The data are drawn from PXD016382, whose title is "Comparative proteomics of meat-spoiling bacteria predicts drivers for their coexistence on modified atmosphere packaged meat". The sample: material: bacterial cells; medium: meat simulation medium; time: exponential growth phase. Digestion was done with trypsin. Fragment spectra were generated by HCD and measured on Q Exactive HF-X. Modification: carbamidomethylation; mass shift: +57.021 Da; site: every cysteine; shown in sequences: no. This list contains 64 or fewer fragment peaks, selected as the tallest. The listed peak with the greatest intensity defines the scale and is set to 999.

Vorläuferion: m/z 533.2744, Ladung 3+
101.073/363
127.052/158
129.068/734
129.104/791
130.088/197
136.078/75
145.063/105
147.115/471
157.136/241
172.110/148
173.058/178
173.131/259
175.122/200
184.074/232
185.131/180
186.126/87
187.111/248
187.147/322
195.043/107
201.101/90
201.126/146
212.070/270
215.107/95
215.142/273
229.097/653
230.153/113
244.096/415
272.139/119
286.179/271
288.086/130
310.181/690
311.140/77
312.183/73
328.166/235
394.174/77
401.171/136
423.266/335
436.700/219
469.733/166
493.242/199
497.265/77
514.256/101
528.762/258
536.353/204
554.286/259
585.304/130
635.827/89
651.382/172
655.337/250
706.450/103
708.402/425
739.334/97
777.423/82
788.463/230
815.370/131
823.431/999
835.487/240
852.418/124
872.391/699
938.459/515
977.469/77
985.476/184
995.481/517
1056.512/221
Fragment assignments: 175.122 (y1 +R) | 312.183 (y2 +H) | 497.265 (y4 +GQ) | 554.286 (y5 +G) | 655.337 (y6 +T) | 815.370 (y7 +C) | 872.391 (y8 +G) | 436.700 (y8++) | 985.476 (y9 +I) | 493.242 (y9++) | 1056.512 (y10 +A) | 528.762 (y10++) | 585.304 (y11++ +I) | 635.827 (y12++ +T) | 229.097 (b2 +NN) | 328.166 (b3 +V) | 212.070 (b2-NH3) | 311.140 (b3-NH3) | 201.101 (a2) | 286.179 (int TIA) | 101.073 (Q immonium)
Candidate: NNVTIAIGCTGGQHR
Conf.: 99%
Modifications: only the fixed ones; Precursor mass error: +13.9 ppm; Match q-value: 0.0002